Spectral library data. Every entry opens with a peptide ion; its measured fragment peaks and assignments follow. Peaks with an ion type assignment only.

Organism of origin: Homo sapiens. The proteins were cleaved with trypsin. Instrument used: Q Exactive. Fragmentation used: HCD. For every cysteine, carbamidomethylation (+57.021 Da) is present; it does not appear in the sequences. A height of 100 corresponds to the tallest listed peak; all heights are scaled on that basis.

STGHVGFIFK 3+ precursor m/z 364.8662
(110.071 72) = immonium H
(120.081 100) = immonium F
(129.102 52) = y1-H2O
(130.086 35) = y1-NH3
(147.112 48) = y1
(161.091 16) = a2
(167.092 10) = int GH-CO
(171.076 7) = b2-H2O
(189.086 10) = b2
(195.087 36) = int GH
(209.139 5) = int HV-CO
(237.134 8) = int HV
(276.168 9) = y2-H2O
(294.180 44) = y2
(296.135 18) = int TGH
(318.178 8) = int GFI
(383.166 7) = b4
(407.261 5) = y3
(424.243 16) = y7++
(424.743 17) = y7++ 13C
(452.752 16) = y8++
(503.279 8) = y9++
(611.349 31) = y5
(686.324 6) = b7
(710.430 20) = y6
Certainty: 99%

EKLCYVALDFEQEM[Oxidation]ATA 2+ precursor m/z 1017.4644
(101.071 39) = immonium Q
(120.080 54) = immonium F
(136.075 64) = immonium Y
(173.092 55) = y2-H2O
(191.102 30) = y2
(240.133 60) = b2-H2O
(258.144 31) = b2
(320.128 24) = int M[Oxidation]AT
(371.227 37) = b3
(409.172 48) = y4
(423.170 30) = int CYV
(437.186 29) = int LCY
(531.257 27) = b4
(538.215 27) = y5
(649.246 26) = y6-NH3
(676.309 24) = b5-H2O
(694.311 24) = b5
(775.378 70) = b6-H2O
(776.370 31) = b6-NH3
(793.394 71) = b6
(813.364 25) = b13++
(864.425 51) = b7
(959.494 38) = b8-H2O
(1008.954 100) = precursor-NH3++
(1092.536 51) = b9
(1368.628 33) = b11
Certainty: 99%